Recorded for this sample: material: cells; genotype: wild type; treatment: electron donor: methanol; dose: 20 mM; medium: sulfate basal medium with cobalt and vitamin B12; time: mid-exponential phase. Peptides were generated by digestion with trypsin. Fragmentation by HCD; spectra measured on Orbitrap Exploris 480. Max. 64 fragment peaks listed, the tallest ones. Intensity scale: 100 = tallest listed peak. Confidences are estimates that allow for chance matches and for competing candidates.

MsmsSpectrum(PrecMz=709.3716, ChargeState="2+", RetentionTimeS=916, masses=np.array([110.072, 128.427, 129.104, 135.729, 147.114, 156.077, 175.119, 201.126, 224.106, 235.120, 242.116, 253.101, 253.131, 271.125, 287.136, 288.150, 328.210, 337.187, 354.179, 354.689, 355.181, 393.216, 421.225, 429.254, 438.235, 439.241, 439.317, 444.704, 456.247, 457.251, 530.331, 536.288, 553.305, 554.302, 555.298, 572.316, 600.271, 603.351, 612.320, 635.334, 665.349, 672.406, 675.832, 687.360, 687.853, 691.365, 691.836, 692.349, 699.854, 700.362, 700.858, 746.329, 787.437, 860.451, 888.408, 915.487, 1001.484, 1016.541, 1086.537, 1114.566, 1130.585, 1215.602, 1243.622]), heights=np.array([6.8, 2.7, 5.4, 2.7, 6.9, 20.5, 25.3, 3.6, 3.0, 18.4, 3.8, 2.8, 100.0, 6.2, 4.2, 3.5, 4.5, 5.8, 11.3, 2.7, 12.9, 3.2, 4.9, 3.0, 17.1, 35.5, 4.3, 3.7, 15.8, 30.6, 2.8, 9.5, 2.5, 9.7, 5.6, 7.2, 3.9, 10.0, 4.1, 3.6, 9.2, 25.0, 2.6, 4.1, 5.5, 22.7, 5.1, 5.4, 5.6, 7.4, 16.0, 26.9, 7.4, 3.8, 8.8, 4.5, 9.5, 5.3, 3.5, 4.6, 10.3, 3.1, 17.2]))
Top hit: MRNTQDAALIER, 99%
Modified residues: none
Elemental formula: C57H100N20O20S
Calculated monoisotopic mass: 1416.7143 Da
Matched intensity: 30%
Backbone bonds with an ion: 9 of 11
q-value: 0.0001
Protein: Diphosphate--fructose-6-phosphate 1-phosphotransferase (C3Y92_03630, A0A4P6HGY6)
Protein positions: 1-12
Fragment annotation:
175.119	y1 +R
530.331	y4 +LIE
672.406	y6 +AA
787.437	y7 +D
915.487	y8 +Q
1016.541	y9 +T
1130.585	y10 +N
288.150	b2 +MR
746.329	b6
888.408	b8 +AA
444.704	b8(2+)
1001.484	b9 +L
1114.566	b10 +I
1243.622	b11 +E
287.136	y2-NH3
635.334	y11-NH3(2+)
271.125	b2-NH3
700.362	precursor-H2O(2+)
700.858	precursor-NH3(2+)